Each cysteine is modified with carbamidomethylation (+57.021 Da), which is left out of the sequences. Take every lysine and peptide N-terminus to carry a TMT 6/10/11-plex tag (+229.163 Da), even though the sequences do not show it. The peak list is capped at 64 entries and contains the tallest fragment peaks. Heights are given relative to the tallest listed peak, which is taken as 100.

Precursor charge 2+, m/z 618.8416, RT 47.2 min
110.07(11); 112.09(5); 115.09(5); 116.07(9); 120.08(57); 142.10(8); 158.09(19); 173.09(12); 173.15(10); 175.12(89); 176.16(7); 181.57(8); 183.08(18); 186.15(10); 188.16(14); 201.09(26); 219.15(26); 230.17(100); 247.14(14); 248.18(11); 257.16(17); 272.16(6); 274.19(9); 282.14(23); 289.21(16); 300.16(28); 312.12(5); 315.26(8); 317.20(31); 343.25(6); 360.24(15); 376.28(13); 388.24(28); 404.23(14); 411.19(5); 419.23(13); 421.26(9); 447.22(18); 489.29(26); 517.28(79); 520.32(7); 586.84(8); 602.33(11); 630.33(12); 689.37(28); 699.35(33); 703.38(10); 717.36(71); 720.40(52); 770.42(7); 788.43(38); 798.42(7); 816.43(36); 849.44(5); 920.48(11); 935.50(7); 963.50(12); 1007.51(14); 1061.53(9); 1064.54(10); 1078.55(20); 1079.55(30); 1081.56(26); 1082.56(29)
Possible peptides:
#1 SAEP(+15.99)SVFVR (high, 90%)
Modified residues: oxidation on P4 | Molecular formula: C52[13C]4H90N13[15N]O17
Fragment annotation:
110.07(11) [?]; 112.09(5) [immonium R-17]; 115.09(5) [?]; 116.07(9) [?]; 120.08(57) [immonium F]; 142.10(8) [?]; 158.09(19) [y1-17]; 173.09(12) [int. AE-28]; 173.15(10) [?]; 175.12(89) [y1]; 176.16(7) [?]; 181.57(8) [?]; 183.08(18) [int. AE-18]; 186.15(10) [?]; 188.16(14) [?]; 201.09(26) [int. AE]; 219.15(26) [int. VF-28]; 230.17(100) [intact tag]; 247.14(14) [int. VF]; 248.18(11) [?]; 257.16(17) [y2-17]; 272.16(6) [?]; 274.19(9) [y2]; 282.14(23) [int. P(+15.99)SV-18]; 289.21(16) [a1]; 300.16(28) [int. P(+15.99)SV]; 312.12(5) [?]; 315.26(8) [?]; 317.20(31) [b1]; 343.25(6) [?]; 360.24(15) [a2]; 376.28(13) [?]; 388.24(28) [b2]; 404.23(14) [y3-17]; 411.19(5) [?]; 419.23(13) [?]; 421.26(9) [y3]; 447.22(18) [int. P(+15.99)SVF]; 489.29(26) [a3]; 517.28(79) [b3]; 520.32(7) [y4]; 586.84(8) [?]; 602.33(11) [?]; 630.33(12) [b4]; 689.37(28) [a5]; 699.35(33) [b5-18]; 703.38(10) [y6-17]; 717.36(71) [b5]; 720.40(52) [y6]; 770.42(7) [?]; 788.43(38) [a6]; 798.42(7) [b6-18]; 816.43(36) [b6]; 849.44(5) [y7]; 920.48(11) [y8]; 935.50(7) [a7]; 963.50(12) [b7]; 1007.51(14) [?]; 1061.53(9) [?]; 1064.54(10) [?]; 1078.55(20) [?]; 1079.55(30) [?]; 1081.56(26) [?]; 1082.56(29) [?]

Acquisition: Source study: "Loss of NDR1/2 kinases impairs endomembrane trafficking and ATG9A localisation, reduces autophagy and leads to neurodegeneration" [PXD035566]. The sample comes from Mus musculus. Recorded for this sample: strain: C57BL/6J background; material: hippocampus; time: postnatal day 20; extract: total proteome (phospho-enrichment flow-through), high-pH reversed-phase fraction; tmt mix: 5 control and 5 Ndr1/2 double knockout hippocampi; fraction: high-pH fraction 4. The protease used was trypsin. Which instrument and fragmentation? Orbitrap Eclipse and HCD.